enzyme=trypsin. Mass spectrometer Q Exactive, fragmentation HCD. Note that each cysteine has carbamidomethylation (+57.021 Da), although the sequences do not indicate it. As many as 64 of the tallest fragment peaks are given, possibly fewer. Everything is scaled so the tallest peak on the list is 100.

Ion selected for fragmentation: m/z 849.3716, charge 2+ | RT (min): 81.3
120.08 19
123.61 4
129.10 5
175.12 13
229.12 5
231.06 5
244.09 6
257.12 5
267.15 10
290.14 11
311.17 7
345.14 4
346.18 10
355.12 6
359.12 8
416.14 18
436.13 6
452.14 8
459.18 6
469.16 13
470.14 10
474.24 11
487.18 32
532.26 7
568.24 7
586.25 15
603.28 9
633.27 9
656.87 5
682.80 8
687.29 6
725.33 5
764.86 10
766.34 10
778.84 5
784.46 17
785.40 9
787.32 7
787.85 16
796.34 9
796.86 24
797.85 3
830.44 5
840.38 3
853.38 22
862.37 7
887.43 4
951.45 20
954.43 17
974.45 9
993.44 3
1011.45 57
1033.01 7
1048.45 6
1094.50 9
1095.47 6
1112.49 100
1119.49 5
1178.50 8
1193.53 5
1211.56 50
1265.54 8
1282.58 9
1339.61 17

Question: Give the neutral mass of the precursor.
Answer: The calculation (m/z − 1.00728) × 2 returns 1696.729 Da.

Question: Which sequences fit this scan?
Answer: DDQGAVTGTSYEQGNR (firm)

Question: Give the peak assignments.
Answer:
y1 +R 175.12
y3 +GN 346.18
y4 +Q 474.24
y5 +E 603.28
y6 +Y 766.34
y7 +S 853.38
y8 +T 954.43
y9 +G 1011.45
y10 +T 1112.49
y11 +V 1211.56
y12 +A 1282.58
y13 +G 1339.61
b2 +DD 231.06
b3 +Q 359.12
b4 +G 416.14
b5 +A 487.18
b6 +V 586.25
b7 +T 687.29
b11 1095.47
y9-H2O 993.44
y14-H2O 2+ 725.33
b5-H2O 469.16
b5-NH3 470.14
b6-H2O 568.24
a5 459.18
int DQ 244.09
int QGA 257.12